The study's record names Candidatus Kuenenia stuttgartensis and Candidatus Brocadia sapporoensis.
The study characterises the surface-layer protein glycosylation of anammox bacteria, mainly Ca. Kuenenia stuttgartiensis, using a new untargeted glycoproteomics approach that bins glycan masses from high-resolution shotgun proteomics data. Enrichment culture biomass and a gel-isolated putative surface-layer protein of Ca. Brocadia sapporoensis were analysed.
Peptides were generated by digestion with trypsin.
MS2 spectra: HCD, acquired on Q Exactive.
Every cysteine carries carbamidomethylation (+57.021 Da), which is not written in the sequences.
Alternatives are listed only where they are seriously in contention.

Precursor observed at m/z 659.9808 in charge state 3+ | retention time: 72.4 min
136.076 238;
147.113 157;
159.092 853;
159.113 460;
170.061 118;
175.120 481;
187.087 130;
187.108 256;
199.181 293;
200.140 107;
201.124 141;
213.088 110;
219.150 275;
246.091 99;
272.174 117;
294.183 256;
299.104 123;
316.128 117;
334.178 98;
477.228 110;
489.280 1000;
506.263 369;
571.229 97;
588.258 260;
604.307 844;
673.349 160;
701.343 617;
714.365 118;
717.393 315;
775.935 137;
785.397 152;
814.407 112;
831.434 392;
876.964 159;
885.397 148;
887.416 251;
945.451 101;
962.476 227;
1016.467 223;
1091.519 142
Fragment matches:
175.12 → y1 +R
489.28 → y5
604.31 → y6 +D
717.39 → y7 +I
831.43 → y8 +N
962.48 → y9 +M
1091.52 → y10 +E
588.26 → b6
701.34 → b7 +I
887.42 → b8 +W
1016.47 → b9 +E
814.41 → y8-17
945.45 → y9-17
571.23 → b6-17
673.35 → a7
246.09 → MN internal
316.13 → WE internal
159.09 → imm. W
Leading candidate: KGGGCQIWEMNIDGSGLR [confident]
Elemental formula: C82H132N26O27S2
Explained intensity: 61%
Bond coverage: 9 of 17
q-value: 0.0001
Protein match: Hydrazine synthase subunit alpha (kuste2861, Q1Q0T2)
Protein positions: 126-143
Species: Kuenenia stuttgartiensis
Neutral mass: 1976.921 Da